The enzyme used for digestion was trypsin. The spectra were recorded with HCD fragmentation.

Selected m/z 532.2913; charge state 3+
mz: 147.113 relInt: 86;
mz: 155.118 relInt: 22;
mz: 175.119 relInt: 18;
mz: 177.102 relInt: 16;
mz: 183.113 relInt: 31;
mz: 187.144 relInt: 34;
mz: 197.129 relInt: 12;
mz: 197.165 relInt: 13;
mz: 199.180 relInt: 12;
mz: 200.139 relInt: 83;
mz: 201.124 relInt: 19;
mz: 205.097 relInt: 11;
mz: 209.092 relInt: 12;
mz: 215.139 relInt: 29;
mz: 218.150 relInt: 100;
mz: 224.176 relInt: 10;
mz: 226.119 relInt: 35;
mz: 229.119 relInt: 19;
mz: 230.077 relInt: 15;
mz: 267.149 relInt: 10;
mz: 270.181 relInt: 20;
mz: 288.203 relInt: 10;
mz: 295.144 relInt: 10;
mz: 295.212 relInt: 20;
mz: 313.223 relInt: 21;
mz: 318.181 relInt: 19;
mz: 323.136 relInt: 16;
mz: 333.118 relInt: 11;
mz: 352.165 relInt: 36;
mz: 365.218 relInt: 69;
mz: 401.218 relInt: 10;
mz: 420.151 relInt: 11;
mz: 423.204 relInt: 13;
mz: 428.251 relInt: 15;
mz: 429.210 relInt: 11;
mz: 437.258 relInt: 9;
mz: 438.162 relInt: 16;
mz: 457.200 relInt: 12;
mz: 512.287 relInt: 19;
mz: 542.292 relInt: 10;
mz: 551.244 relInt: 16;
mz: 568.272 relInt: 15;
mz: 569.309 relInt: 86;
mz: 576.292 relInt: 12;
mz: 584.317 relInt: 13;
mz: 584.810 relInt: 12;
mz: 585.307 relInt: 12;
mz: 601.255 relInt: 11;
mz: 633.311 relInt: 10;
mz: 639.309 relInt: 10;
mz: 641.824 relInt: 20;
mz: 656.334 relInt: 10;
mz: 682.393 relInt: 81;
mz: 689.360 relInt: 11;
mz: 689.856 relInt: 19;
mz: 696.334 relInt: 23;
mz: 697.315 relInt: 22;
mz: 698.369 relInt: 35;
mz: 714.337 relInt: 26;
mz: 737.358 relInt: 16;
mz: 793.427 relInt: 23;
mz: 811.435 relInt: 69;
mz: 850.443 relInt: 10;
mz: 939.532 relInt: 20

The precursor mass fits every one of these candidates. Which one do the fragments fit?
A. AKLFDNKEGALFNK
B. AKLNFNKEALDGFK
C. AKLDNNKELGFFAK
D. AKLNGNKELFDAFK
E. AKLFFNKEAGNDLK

C, i.e. AKLDNNKELGFFAK. Matched b and y ions by option: 6 for A, 6 for B, 18 for C, 8 for D and 5 for E.

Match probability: 0.99
Peaks accounted for:
218.150 y2
147.113 y1
569.309 y5
200.139 b2
682.393 y6
811.435 y7
365.218 y3
352.165 internal GFF
698.369 y12^2
183.113 y3^2
793.427 y7-18
313.223 b3
295.212 b3-18
641.824 y11^2
939.532 y8
318.181 internal LGF
229.119 internal LD
512.287 y4
689.856 y12-17^2
201.124 y2-17
177.102 internal GF-28
230.077 internal DN
428.251 b4
423.204 internal GFFA
584.317 y10^2
205.097 internal GF
689.360 b12^2
656.334 b6
267.149 internal FF-28
639.309 b6-17
542.292 b5
633.311 y11-17^2
295.144 internal FF